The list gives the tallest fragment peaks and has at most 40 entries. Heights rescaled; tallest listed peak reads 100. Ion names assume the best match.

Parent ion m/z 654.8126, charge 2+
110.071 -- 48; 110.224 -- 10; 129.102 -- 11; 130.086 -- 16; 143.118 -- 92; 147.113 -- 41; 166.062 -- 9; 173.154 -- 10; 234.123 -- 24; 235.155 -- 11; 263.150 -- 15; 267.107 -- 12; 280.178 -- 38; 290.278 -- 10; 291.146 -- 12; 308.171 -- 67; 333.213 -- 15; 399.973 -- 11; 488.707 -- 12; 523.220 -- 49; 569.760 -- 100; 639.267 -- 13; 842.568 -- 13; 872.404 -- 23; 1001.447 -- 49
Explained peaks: 147.113 [y1], 333.213 [y3], 872.404 [y8], 1001.447 [y9], 569.760 [y10^2], 308.171 [b2], 639.267 [b5], 488.707 [b8^2], 129.102 [y1-H2O], 130.086 [y1-NH3], 523.220 [b9-H2O^2], 143.118 [a1], 280.178 [a2], 267.107 [internal HE], 110.071 [imm. H]
Interpretation: (cam)-LHESDHAESVK
Est. probability: 70%
Next best: LH(cam)ESDHAESVK - 10%; anything else - 20%
Precursor neutral mass: 1307.611 Da

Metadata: Recorded for this sample: organism: Helicobacter pylori. Digestion was done with trypsin.